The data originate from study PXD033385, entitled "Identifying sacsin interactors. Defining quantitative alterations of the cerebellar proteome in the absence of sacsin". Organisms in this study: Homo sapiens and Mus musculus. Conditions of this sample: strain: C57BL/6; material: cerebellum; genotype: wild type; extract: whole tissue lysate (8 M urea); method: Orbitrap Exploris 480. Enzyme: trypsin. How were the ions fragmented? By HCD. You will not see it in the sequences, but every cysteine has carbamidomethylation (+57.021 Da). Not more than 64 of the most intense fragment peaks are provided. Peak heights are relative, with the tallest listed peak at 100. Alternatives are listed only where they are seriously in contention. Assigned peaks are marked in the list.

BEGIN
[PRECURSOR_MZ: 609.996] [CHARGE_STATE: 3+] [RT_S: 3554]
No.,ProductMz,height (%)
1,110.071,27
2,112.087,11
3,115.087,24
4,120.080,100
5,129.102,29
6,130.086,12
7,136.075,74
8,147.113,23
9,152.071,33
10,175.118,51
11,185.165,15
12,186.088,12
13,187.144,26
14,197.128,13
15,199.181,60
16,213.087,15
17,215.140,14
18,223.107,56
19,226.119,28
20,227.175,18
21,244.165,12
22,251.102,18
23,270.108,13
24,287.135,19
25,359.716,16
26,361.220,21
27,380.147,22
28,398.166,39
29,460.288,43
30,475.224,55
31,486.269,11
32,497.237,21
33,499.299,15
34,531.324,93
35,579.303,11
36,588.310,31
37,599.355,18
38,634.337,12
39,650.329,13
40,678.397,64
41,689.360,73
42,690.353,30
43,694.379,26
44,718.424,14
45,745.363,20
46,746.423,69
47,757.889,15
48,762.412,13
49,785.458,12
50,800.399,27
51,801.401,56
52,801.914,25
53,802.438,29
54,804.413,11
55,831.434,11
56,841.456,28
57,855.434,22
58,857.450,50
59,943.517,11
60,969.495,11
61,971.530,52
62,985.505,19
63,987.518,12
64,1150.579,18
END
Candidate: no reliable match
Precursor neutral mass: 1826.966 Da